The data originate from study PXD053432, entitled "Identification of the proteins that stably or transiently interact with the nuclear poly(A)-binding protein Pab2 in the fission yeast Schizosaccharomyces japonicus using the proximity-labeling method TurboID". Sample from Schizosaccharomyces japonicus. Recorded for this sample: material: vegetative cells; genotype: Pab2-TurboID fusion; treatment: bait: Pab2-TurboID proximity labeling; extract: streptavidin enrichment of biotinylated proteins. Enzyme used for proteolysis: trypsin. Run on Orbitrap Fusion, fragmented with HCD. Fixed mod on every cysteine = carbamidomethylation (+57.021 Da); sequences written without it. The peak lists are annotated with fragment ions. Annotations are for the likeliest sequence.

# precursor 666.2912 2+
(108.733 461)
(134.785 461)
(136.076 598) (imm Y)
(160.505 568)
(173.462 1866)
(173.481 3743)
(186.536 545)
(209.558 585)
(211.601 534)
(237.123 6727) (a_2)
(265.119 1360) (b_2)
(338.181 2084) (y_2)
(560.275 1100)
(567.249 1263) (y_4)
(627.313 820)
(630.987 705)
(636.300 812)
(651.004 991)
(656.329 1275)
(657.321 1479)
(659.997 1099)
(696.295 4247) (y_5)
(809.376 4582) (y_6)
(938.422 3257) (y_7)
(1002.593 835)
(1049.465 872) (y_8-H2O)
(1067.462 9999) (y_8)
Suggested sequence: TYEELENDYR, probability 0.99
Mods: none
Intensity explained: 66%
Cleavages seen: 6 of 9
Protein match: Tyrosine--tRNA ligase (yrs1, B6JV41)